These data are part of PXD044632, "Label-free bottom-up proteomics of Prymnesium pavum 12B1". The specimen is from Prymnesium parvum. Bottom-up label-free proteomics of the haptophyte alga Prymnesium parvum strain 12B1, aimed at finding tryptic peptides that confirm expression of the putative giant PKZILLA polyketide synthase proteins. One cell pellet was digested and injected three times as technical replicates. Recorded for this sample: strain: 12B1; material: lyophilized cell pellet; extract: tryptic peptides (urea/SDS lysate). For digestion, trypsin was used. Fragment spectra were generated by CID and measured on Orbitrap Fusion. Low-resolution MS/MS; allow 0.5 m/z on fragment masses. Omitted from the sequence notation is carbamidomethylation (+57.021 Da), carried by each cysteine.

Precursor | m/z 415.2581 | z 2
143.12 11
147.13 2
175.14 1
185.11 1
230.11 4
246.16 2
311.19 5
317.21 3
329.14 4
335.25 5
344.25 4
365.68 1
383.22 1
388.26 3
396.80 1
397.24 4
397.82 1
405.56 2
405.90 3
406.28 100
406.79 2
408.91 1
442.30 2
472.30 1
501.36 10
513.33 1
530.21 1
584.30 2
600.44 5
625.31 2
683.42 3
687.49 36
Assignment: AASVIAAVK
How sure: near certain
Modified residues: none; Calculated monoisotopic mass: 828.5069 Da; Error: -6.3 ppm; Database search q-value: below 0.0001; Measured neutral mass: 828.502 Da; Residues whose order the peaks leave open: none
Identified fragments:
- b2, 143.12
- y1, 147.13
- b3, 230.11
- y2, 246.16
- b4-H2O, 311.19
- y3, 317.21
- b4, 329.14
- y7-H2O 2+, 335.25
- y7 2+, 344.25
- y4, 388.26
- precursor-H2O 2+, 406.28
- b5, 442.30
- y5, 501.36
- b6, 513.33
- y6, 600.44
- b8, 683.42
- y7, 687.49